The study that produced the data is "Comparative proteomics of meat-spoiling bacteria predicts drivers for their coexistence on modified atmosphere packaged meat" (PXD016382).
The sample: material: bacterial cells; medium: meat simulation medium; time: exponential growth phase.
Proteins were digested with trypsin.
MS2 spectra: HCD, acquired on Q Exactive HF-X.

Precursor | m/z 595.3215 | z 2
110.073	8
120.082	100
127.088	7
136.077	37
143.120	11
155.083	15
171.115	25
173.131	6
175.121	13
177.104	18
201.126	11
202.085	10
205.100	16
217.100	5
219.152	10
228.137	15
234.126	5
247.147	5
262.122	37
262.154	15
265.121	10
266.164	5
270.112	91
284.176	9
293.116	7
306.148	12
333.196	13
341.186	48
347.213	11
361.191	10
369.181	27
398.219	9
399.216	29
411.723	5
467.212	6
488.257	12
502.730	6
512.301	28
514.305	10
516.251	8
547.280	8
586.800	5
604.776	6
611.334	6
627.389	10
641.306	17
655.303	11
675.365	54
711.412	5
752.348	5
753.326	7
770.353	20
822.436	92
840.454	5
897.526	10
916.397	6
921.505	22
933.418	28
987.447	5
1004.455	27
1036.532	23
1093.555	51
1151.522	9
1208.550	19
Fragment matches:
ion	m/z
y(1)	175.121
y(4)	514.305
y(5)	627.389
y(8)	897.526
b(2)	293.116
a(2)	265.121
Y immonium	136.077
Peptide call: YENGVIPELR (prob. 0.90)
Mods: none | Calculated monoisotopic mass: 1188.6139 Da | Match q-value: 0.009 | Measured neutral mass: 1188.628 Da